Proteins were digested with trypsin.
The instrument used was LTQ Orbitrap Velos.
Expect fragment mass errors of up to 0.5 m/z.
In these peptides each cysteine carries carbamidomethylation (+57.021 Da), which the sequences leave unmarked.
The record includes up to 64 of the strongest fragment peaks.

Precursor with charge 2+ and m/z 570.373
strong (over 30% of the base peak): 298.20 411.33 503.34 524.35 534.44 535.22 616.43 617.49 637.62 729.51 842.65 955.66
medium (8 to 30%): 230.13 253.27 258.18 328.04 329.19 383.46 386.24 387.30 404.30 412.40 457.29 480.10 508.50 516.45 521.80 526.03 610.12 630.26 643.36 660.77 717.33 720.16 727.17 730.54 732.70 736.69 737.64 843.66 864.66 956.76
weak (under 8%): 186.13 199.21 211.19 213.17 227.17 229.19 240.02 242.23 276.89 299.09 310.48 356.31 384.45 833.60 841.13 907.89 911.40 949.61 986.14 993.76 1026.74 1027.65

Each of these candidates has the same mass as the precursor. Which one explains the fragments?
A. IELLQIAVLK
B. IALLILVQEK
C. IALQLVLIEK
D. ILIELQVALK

Option B.

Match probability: 0.99
Peak identities: [(258.18, "y2-H2O"), (298.20, "b3"), (356.31, "y6-H2O 2+"), (386.24, "y3-H2O"), (387.30, "y3-NH3"), (404.30, "y3"), (411.33, "b4"), (503.34, "y4"), (524.35, "b5"), (616.43, "y5"), (617.49, "y5 M+1"), (637.62, "b6"), (729.51, "y6"), (730.54, "y6 M+1"), (736.69, "b7"), (842.65, "y7"), (843.66, "y7 M+1"), (864.66, "b8"), (955.66, "y8"), (956.76, "y8 M+1"), (993.76, "b9"), (1026.74, "y9"), (1027.65, "y9 M+1")]